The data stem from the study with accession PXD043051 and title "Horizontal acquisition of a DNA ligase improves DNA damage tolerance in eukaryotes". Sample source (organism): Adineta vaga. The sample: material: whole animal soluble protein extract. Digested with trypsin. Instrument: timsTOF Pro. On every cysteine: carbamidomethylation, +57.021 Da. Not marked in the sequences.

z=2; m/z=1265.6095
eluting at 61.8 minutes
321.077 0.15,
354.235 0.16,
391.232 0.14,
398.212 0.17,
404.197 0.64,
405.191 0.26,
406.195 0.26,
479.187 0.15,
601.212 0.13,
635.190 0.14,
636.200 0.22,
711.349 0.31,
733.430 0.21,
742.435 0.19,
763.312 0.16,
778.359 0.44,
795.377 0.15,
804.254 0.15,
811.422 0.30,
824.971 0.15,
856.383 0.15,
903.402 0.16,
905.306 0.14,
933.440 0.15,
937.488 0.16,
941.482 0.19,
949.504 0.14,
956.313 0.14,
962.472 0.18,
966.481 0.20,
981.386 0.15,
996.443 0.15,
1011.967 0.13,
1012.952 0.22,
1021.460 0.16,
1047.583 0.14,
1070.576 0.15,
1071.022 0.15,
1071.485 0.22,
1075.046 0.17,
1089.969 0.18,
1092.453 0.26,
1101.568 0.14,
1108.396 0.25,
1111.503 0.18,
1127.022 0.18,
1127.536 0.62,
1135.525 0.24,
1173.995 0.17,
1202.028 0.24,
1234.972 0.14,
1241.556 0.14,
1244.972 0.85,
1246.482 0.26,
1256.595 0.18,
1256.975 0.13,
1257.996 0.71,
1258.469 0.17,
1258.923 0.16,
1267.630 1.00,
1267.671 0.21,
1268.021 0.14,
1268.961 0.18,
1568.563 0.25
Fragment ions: nothing assigned
Interpretation: unknown
Measured neutral mass: 2529.204 Da